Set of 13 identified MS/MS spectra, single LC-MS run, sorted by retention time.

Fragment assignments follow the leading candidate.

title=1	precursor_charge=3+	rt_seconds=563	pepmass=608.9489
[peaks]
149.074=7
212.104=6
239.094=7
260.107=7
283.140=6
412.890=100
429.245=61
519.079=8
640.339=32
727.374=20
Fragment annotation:
212.104  int. PN
260.107  b2
283.140  int. PGQ
429.245  y4
640.339  y6
727.374  y7
ID: MQNTHSVDNASPNPGQK
Probability: 90%

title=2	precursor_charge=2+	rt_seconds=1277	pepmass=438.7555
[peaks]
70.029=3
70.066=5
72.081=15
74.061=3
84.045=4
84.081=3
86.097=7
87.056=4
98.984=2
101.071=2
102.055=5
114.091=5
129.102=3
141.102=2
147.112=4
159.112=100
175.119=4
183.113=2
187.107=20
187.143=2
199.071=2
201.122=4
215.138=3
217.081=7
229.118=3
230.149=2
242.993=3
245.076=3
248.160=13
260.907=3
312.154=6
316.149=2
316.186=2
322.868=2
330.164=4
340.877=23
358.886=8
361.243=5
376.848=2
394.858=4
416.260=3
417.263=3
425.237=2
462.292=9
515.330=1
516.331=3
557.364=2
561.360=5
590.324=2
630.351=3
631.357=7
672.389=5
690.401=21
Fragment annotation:
72.081  Imm-V
74.061  Imm-T
84.045  Imm-E-H2O
84.081  Imm-K-NH3
86.097  Imm-L/I
102.055  Imm-E
129.102  y1-H2O
147.112  y1
159.112  a2
183.113  int. VT-H2O
187.107  b2
187.143  int. TL-CO
201.122  int. VT
215.138  int. TL
229.118  int. VE
230.149  y2-H2O
248.160  y2
312.154  int. EVT-H2O
316.149  b3
316.186  int. TLT
330.164  int. EVT
361.243  y3
462.292  y4
561.360  y5
672.389  y6-H2O
690.401  y6
ID: SVEVTLTK
Probability: 99%

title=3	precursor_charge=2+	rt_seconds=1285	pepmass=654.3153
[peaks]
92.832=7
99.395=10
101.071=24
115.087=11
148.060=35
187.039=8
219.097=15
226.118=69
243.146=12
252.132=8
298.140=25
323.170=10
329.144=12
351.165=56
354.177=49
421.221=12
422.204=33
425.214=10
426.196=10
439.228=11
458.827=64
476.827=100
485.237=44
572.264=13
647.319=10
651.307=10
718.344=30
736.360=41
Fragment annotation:
101.071  a1
148.060  y1
219.097  y2
226.118  b2
298.140  int. APE
329.144  y3-H2O
351.165  b4-NH3
354.177  int. PQQ
421.221  b5-H2O
422.204  b5-NH3
425.214  int. APQQ
426.196  int. EAPQ
439.228  b5
572.264  y5
647.319  b7-H2O
651.307  int. PEAPQQ
718.344  b8-H2O
736.360  b8
ID: QPAAAPEAPQQAE
Probability: 90%

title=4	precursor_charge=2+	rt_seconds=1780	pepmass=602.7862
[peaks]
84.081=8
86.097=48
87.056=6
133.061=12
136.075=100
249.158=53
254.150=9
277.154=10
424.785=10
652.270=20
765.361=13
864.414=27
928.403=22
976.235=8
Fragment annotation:
86.097  Imm-L/I
87.056  Imm-N
136.075  Imm-Y
249.158  a2
277.154  b2
652.270  y5
765.361  y6
928.403  y7
ID: YLYLSNM(ox)ER
Probability: 90%

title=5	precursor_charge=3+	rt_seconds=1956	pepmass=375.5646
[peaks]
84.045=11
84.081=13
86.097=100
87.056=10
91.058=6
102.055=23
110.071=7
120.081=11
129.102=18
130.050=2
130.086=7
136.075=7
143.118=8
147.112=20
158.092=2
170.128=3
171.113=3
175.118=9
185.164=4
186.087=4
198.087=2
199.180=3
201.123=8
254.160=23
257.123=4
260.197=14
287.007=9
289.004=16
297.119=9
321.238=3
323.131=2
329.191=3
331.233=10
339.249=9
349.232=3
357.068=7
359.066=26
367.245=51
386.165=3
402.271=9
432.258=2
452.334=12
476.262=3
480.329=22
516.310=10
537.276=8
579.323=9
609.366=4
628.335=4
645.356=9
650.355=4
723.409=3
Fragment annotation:
84.045  Imm-E-H2O
84.081  Imm-K-NH3
86.097  Imm-L/I
87.056  Imm-N
102.055  Imm-E
129.102  y1-H2O
130.086  y1-NH3
147.112  y1
158.092  int. NA-CO
175.118  b3-H2O 2+
186.087  int. NA
254.160  b2
257.123  int. NAA
260.197  y2
331.233  y3
339.249  a3
349.232  b3-H2O
367.245  b3
386.165  int. ENAA
402.271  y4
452.334  a4
480.329  b4
516.310  y5
609.366  b5
628.335  y6-NH3
645.356  y6
723.409  b6
ID: RPILENAALK
Probability: 99%

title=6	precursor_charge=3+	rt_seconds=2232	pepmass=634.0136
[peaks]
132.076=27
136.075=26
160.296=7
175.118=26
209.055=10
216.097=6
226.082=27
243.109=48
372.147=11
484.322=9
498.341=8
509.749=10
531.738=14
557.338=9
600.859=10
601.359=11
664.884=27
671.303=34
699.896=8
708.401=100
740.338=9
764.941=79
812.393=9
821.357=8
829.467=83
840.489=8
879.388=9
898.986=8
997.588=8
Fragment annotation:
175.118  y1
216.097  int. SQ
226.082  b2-NH3
243.109  b2
372.147  b3
498.341  y4
557.338  y10 2+
600.859  y11 2+
601.359  y11 2+ isotope
664.884  y12 2+
699.896  y13-NH3 2+
708.401  y13 2+
764.941  y14 2+
829.467  y15 2+
997.588  y9-NH3
ID: NQELSQSVTSATRPLLR
Probability: 99%

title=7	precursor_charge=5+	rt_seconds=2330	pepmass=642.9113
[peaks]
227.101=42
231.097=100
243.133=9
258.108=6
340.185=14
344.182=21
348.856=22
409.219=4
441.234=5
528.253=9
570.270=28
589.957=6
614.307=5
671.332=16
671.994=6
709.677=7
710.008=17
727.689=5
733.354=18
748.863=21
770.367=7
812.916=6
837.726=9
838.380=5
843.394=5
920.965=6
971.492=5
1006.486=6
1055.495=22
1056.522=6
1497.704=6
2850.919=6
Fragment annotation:
227.101  int. PE
231.097  b2
243.133  y2-H2O
258.108  int. ADA
340.185  int. EIP
344.182  b3
441.234  b4
528.253  y9 2+
570.270  b5
671.332  y18 3+
709.677  y19 3+
710.008  y19 3+ isotope
733.354  y20 3+
748.863  y13 2+
812.916  y14 2+
843.394  y24 3+
1006.486  y18 2+
1055.495  y9
ID: TEIPELGGSEADATSQKPSEKPDESHKTEL
Probability: 90%

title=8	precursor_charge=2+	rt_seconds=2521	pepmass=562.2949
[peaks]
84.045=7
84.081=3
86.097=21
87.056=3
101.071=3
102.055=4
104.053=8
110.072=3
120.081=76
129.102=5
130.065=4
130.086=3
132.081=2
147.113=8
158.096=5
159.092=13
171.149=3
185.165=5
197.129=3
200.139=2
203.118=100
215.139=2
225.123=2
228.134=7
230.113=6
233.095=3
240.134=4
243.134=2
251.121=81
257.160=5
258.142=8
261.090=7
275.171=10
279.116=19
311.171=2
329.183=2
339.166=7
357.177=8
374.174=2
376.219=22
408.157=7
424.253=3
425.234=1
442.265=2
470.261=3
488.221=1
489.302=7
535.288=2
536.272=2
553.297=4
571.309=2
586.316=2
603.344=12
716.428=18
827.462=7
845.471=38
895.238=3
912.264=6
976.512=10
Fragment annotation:
84.045  Imm-E-H2O
84.081  Imm-K-NH3
86.097  Imm-L/I
87.056  Imm-N
101.071  Imm-Q
102.055  Imm-E
104.053  Imm-M
120.081  Imm-F
129.102  y1-H2O
130.086  y1-NH3
147.113  y1
197.129  int. LT-H2O
200.139  int. LN-CO
215.139  int. LT
225.123  int. EL-H2O
228.134  int. LN
230.113  int. TQ
233.095  int. ME-CO
243.134  int. EL
251.121  a2
257.160  y2-H2O
258.142  y2-NH3
261.090  int. ME
275.171  y2
279.116  b2
311.171  int. NLT-H2O
329.183  int. NLT
339.166  int. ELN-H2O
357.177  int. ELN
374.174  int. MEL
376.219  y3
408.157  b3
442.265  int. LNLT
470.261  int. ELNL
488.221  int. MELN
489.302  y4
586.316  y5-NH3
603.344  y5
716.428  y6
827.462  y7-H2O
845.471  y7
976.512  y8
ID: FMELNLTQK
Probability: 99%

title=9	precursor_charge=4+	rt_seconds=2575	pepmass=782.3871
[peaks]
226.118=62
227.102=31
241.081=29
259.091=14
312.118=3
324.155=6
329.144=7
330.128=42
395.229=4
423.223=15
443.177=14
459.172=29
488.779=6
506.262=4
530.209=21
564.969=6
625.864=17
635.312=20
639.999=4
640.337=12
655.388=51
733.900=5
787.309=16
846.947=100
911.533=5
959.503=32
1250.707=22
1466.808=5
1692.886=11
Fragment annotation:
226.118  int. PQ
227.102  int. EP
241.081  b2-H2O
259.091  b2
312.118  b3-H2O
324.155  int. PEP
329.144  int. EAQ
330.128  b3
423.223  int. PEPV
443.177  int. PESE
459.172  b4
530.209  b5
564.969  y16 3+
625.864  y12 2+
639.999  y18 3+
655.388  y7
733.900  y14 2+
787.309  b7
846.947  y16 2+
911.533  y9
959.503  y18 2+
1250.707  y12
1466.808  y14
1692.886  y16
ID: (ac)-SEAEAQEPEPVPQPESEPEIQKPGIAAAR
Probability: 90%

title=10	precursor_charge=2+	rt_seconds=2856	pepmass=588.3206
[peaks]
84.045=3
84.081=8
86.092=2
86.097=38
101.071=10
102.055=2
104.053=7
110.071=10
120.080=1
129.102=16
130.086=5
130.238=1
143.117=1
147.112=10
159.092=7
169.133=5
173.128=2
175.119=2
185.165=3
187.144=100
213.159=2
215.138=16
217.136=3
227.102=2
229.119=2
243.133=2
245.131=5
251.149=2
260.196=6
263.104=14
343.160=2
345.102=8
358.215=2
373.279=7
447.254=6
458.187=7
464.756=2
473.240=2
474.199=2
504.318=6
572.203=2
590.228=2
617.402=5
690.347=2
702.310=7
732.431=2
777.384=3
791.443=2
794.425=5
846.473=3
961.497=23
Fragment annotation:
84.081  Imm-K-NH3
86.097  Imm-L/I
104.053  Imm-M
129.102  y1-H2O
130.086  y1-NH3
147.112  y1
187.144  a2
215.138  b2
217.136  int. IM-CO
229.119  int. LD
245.131  int. IM
260.196  y2
343.160  int. LDN
345.102  int. DND
358.215  int. IML
373.279  y3
458.187  int. LDND
473.240  int. DIML
474.199  int. NDIM
504.318  y4
617.402  y5
732.431  y6
846.473  y7
961.497  y8
ID: TLDNDIMLIK
Probability: 99%

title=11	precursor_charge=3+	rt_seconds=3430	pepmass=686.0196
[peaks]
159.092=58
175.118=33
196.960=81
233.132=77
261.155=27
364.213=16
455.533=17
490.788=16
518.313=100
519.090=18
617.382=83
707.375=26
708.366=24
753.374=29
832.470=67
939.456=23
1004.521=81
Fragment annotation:
159.092  Imm-W
175.118  y1
518.313  y4
617.382  y5
753.374  b7
832.470  y7
939.456  b8
1004.521  y9
ID: GNM(ox)LHIAWLGDSQVMLVR
Probability: 90%

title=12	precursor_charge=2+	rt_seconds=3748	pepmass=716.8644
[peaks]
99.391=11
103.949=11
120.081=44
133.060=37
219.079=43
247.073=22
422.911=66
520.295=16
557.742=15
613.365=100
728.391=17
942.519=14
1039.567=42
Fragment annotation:
120.081  Imm-F
219.079  a2
247.073  b2
520.295  y9 2+
613.365  y5
728.391  y6
942.519  y8
1039.567  y9
ID: DMFPTIDPEVIR
Probability: 90%

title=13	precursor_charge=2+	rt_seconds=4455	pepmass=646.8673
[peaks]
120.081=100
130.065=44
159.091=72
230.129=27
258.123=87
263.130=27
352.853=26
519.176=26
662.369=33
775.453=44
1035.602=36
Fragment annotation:
120.081  Imm-F
159.091  Imm-W
230.129  a2
258.123  b2
662.369  y6
775.453  y7
1035.602  y9
ID: WAFIISLSDLK
Probability: 90%

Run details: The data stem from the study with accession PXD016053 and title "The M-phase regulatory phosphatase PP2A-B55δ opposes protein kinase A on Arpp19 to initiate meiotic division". Sample species: Xenopus laevis. Proteins trypsin-digested overnight, desalted on ZipTip C18; nanoLC (50 cm PepMap C18, 98 min gradient) on Q Exactive Plus, full scan 70,000 resolution, HCD Top20 data-dependent MS/MS. Enzyme used for proteolysis: trypsin. The instrument in this experiment was Q Exactive Plus.